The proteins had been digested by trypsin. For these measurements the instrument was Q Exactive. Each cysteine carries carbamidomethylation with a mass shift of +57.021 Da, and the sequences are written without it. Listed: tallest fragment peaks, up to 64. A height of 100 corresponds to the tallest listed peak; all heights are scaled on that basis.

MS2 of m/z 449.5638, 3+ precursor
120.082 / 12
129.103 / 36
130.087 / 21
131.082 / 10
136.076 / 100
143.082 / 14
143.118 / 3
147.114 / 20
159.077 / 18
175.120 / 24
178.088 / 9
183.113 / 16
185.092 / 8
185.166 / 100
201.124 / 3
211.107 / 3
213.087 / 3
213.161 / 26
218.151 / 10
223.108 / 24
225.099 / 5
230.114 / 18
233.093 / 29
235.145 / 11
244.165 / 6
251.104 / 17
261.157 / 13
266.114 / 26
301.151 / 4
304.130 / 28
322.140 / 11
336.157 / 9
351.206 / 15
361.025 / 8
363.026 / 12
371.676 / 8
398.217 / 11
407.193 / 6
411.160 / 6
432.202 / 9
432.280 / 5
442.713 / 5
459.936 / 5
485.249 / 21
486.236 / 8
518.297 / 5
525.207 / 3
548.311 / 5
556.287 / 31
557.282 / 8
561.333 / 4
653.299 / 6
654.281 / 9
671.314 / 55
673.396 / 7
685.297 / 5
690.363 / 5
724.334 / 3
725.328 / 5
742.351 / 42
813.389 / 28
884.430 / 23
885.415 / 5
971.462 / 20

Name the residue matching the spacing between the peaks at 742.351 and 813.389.
The interval measures 71.038 and matches alanine (A), residue mass 71.037.

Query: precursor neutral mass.
A neutral mass of 1345.670 Da follows from (m/z − 1.00728) × 3.

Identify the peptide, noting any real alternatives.
LVYSAAAN(+0.98)ASHNK
Chance of being right: 99%

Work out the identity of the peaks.
129.103 → y1-H2O+
130.087 → y1-NH3+
131.082 → y2++
136.076 → Imm-Y
143.082 → internal AA
147.114 → y1+
159.077 → internal SA
185.166 → a2+
213.161 → b2+
223.108 → internal YS-CO
225.099 → internal SH
230.114 → internal SAA
233.093 → internal YS-H2O
251.104 → internal YS
261.157 → y2+
301.151 → internal SAAA
304.130 → internal YSA-H2O
322.140 → internal YSA
336.157 → y6++
371.676 → y7++
398.217 → y3+
442.713 → y9++
485.249 → y4+
486.236 → y10++
556.287 → y5+
653.299 → y6-H2O+
654.281 → y6-NH3+
671.314 → y6+
724.334 → y7-H2O+
725.328 → y7-NH3+
742.351 → y7+
813.389 → y8+
884.430 → y9+
971.462 → y10+

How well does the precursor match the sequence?
The theoretical value, m/z 449.5615, yields a relative error of +5.1 ppm.

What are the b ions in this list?
b2.

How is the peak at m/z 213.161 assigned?
m/z 213.161 is identified as b2+, representing the first 2 residues (LV), charge 1+.